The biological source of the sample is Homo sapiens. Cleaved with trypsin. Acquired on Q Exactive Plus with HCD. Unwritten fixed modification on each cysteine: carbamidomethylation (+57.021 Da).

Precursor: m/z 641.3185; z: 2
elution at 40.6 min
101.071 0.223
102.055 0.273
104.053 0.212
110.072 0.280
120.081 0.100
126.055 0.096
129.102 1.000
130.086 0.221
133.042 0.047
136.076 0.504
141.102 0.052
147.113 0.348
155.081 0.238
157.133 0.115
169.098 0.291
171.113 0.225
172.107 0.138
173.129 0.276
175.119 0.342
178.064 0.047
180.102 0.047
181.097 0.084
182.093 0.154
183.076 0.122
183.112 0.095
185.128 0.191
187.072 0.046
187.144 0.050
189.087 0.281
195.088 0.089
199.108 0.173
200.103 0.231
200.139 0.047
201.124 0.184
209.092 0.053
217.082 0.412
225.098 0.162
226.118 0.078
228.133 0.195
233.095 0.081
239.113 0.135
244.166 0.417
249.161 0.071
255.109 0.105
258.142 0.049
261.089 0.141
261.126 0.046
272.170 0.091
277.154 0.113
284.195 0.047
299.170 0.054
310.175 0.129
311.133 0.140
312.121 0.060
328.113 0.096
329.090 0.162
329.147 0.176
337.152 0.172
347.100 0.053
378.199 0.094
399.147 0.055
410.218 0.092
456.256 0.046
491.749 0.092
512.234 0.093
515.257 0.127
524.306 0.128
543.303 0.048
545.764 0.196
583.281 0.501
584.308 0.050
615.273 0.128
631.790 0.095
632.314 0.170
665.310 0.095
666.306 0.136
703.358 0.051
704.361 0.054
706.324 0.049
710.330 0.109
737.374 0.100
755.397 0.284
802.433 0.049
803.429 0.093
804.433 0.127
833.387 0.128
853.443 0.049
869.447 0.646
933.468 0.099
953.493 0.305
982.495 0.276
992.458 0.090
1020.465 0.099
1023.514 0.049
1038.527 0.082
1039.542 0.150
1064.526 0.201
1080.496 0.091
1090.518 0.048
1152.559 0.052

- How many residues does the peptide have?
  12 residues.

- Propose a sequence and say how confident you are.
  QAEPTPDDALPK
Estimated confidence: 99%

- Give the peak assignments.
  129.102 is y(1)-H2O; 244.166 is y(2); 147.113 is y(1); 953.493 is y(9); 755.397 is y(7); 102.055 is immonium E; 200.103 is b(2); 101.071 is a(1); 130.086 is y(1)-NH3; 1064.526 is y(10)-H2O; 329.147 is b(3); 632.314 is parent-H2O++; 182.093 is b(2)-H2O; 311.133 is b(3)-H2O; 172.107 is a(2); 183.076 is b(2)-NH3; 737.374 is y(7)-H2O; 1020.465 is b(10)-H2O; 328.113 is PDD internal; 378.199 is y(7)++; 512.234 is PDDAL internal; 312.121 is b(3)-NH3; 399.147 is PDDA internal

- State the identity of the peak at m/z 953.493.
  Assignment for m/z 953.493: y(9), i.e. the last 9 residues (PTPDDALPK), charge 1+.